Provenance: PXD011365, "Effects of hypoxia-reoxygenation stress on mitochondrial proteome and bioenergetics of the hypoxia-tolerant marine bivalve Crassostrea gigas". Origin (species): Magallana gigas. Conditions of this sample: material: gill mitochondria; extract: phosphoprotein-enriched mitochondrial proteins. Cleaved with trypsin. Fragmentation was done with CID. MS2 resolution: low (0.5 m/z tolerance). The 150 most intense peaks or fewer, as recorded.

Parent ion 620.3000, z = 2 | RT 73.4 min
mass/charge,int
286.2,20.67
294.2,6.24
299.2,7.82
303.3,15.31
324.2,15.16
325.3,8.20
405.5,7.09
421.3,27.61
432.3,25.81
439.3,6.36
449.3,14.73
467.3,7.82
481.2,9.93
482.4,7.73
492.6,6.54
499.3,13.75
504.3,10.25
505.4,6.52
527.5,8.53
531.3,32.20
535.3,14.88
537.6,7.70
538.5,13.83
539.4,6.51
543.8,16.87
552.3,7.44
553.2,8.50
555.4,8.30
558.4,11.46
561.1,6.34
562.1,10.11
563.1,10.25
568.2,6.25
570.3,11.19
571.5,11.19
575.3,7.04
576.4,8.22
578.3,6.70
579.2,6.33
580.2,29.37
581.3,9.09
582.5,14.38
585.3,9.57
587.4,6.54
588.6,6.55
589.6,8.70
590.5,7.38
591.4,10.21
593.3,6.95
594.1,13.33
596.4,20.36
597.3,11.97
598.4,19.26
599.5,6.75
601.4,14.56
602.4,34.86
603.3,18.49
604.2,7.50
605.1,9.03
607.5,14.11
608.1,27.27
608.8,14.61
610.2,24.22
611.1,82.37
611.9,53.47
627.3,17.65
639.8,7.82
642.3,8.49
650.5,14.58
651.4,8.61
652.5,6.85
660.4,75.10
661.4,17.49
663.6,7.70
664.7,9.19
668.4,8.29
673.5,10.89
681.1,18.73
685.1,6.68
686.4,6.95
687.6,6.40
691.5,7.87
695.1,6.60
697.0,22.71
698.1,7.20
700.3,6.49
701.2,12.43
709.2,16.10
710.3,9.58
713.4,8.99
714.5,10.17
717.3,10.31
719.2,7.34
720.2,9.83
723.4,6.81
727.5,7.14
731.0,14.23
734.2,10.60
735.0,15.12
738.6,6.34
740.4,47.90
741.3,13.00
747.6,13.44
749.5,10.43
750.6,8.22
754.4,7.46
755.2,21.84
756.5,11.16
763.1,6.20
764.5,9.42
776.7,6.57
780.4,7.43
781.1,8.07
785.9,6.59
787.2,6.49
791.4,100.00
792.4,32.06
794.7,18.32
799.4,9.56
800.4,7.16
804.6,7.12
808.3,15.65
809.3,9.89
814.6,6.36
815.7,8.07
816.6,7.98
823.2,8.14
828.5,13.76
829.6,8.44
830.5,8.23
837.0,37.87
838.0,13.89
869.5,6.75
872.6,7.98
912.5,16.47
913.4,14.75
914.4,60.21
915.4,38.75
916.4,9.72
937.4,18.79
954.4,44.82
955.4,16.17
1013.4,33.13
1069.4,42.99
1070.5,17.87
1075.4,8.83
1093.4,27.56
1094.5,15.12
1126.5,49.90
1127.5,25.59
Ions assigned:
791.4,y7
611.1,prec-H2O^2
660.4,y6
1126.5,y10
954.4,y8
1069.4,y9
531.3,y5
792.4,y7 13C
580.2,b5
1093.4,b10
432.3,y4
1127.5,y10 13C
286.2,b3 or y3-NH3
937.4,b8
1070.5,y9 13C
661.4,y6 13C
955.4,y8 13C
709.2,b6
808.3,b7
303.3,y3
1094.5,b10 13C
449.3,b4
809.3,b7 13C
710.3,b6 13C
581.3,b5 13C
552.3,a5
780.4,a7
Top hit: IGDYMEVEGVK (high, 99%)
Precursor mass error: +0.1 ppm
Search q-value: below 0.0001
Protein: thioredoxin-disulfide reductase (NADPH) (CGI_10022651, K1PU86)
Position in protein: 232-242
Taxon: Magallana gigas
Precursor neutral mass: 1238.585 Da
Stretches of unproven order: G9-V10